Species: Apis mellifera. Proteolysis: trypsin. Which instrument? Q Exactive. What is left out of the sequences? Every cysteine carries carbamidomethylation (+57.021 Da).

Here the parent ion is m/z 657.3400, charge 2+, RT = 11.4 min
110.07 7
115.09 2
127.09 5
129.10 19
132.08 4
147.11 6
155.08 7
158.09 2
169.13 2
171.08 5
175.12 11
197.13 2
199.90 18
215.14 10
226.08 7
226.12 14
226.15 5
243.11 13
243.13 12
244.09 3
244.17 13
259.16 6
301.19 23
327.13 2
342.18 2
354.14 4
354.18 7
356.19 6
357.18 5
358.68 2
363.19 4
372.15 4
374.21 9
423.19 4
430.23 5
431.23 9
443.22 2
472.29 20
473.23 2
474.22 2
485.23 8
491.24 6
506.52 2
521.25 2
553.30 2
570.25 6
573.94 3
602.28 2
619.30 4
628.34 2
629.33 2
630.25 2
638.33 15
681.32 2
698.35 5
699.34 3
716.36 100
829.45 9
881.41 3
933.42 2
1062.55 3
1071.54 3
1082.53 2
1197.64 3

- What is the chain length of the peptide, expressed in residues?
  Length: 11 residues.

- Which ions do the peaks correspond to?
  * 147.11 = y1
* 363.19 = y3
* 491.24 = y4
* 619.30 = y5
* 716.36 = y6
* 358.68 = y6^2
* 1071.54 = y9
* 243.13 = b2
* 357.18 = b3
* 485.23 = b4
* 129.10 = y1-H2O
* 473.23 = y4-H2O
* 474.22 = y4-NH3
* 602.28 = y5-NH3
* 698.35 = y6-H2O
* 215.14 = a2
* 354.14 = int. ENQ-H2O
* 356.19 = int. NQI
* 372.15 = int. ENQ
* 570.25 = int. PQQSE

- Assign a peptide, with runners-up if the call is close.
  IENQIPQQSEK
Estimated confidence: near certain, 99%
Close rivals: none